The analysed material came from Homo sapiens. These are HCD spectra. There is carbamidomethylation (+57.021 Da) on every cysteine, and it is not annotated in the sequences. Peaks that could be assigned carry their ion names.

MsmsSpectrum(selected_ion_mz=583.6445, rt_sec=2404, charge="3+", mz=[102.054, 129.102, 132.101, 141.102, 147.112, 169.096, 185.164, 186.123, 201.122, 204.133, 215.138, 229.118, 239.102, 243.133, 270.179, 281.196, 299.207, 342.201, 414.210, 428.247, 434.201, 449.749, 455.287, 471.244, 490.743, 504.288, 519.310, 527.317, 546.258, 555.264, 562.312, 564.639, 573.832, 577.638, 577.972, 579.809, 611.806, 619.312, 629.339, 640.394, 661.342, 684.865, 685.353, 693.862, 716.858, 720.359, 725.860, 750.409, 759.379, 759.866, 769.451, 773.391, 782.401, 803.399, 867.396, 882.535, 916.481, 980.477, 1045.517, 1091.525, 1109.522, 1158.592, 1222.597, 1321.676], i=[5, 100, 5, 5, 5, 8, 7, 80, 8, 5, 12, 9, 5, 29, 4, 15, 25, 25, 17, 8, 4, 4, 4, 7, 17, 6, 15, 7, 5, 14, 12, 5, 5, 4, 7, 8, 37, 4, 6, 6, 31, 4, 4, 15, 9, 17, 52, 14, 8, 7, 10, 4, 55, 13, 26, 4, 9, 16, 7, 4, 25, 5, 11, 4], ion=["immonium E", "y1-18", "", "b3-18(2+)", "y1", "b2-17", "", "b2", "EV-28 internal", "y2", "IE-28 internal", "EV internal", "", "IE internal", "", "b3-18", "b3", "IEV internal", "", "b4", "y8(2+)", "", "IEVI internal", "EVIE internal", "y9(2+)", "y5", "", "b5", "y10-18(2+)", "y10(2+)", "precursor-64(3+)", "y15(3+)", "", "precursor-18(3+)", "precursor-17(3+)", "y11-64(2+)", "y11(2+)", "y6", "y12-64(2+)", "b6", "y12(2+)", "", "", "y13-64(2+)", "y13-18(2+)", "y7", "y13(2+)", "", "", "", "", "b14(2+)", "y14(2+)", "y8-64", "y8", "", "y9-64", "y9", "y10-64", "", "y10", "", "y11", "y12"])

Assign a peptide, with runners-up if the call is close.
GKIEVIEIM(ox)TDRGSGK
Est. probability: 99%
Other contenders: none close